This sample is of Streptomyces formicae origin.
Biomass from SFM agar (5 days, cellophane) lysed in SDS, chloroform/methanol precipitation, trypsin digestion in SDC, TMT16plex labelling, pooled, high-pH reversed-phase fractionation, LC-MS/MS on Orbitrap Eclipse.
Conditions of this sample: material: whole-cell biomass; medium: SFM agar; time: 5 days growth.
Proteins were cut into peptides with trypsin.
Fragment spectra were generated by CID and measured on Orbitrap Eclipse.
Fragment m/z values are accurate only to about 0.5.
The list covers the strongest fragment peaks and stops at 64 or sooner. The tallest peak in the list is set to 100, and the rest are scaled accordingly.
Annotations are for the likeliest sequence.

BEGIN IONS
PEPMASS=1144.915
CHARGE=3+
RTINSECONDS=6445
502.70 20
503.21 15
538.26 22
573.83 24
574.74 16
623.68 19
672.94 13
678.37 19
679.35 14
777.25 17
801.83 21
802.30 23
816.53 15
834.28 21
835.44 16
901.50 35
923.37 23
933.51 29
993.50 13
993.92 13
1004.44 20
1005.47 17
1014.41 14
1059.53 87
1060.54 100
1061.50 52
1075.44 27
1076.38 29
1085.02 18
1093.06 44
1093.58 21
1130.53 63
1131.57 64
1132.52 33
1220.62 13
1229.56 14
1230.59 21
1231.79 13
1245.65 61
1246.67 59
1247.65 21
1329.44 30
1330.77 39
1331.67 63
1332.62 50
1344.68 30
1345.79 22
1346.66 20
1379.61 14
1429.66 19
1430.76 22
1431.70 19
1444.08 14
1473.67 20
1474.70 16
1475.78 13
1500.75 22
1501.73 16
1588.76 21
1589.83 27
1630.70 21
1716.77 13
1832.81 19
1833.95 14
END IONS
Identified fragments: y(5) = 678.37; y(8) = 1059.53; y(9) = 1130.53; y(10) = 1229.56; y(11) = 1330.77; y(12) = 1429.66; y(13) = 1500.75; y(17)^2+ = 923.37; b(4) = 777.25; b(6) = 933.51; b(7) = 1004.44; b(8) = 1075.44; b(8)^2+ = 538.26; b(10) = 1245.65; b(11) = 1344.68; b(11)^2+ = 672.94; b(12) = 1473.67; b(13) = 1588.76; b(18)-H2O^2+ = 993.50; b(20)-H2O^2+ = 1093.58; b(5) or y(24)^3+ = 834.28; y(15) or b(15) = 1716.77; b(10) 13C = 1246.67; b(11) 13C = 1345.79; b(12) 13C = 1474.70; y(13) 13C = 1501.73
Putative peptide: (+304.21)-EDIDGVAAAVVEN(+0.98)GADTAVTVAPFHGFIWR
Conf.: very low
Neutral mass: 3431.723 Da